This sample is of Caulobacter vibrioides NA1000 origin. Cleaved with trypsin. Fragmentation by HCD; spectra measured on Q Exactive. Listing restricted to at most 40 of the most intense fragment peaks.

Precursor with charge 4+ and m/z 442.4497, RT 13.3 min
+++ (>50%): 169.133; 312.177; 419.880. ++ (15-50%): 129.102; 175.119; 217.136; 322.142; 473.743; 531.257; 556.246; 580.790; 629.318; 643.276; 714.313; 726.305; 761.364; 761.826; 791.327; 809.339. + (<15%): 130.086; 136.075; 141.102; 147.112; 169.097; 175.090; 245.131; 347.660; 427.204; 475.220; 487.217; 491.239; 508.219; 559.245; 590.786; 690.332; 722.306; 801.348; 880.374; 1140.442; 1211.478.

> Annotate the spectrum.
175.119 (y(1) +R), 312.177 (y(2) +H), 427.204 (y(3) +D), 556.246 (y(4) +E), 643.276 (y(5) +S), 322.142 (y(5)++), 714.313 (y(6) +A), 801.348 (y(7) +S), 726.305 (y(12)++), 761.826 (y(13)++ +A), 508.219 (y(13)+++), 245.131 (b(2) +LM), 217.136 (a(2)), 136.075 (imm Y)

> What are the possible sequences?
* LMASERDYSASEDHR (confident)

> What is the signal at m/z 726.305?
At m/z 726.305: y(12)++, corresponding to the last 12 residues (SERDYSASEDHR), charge 2+.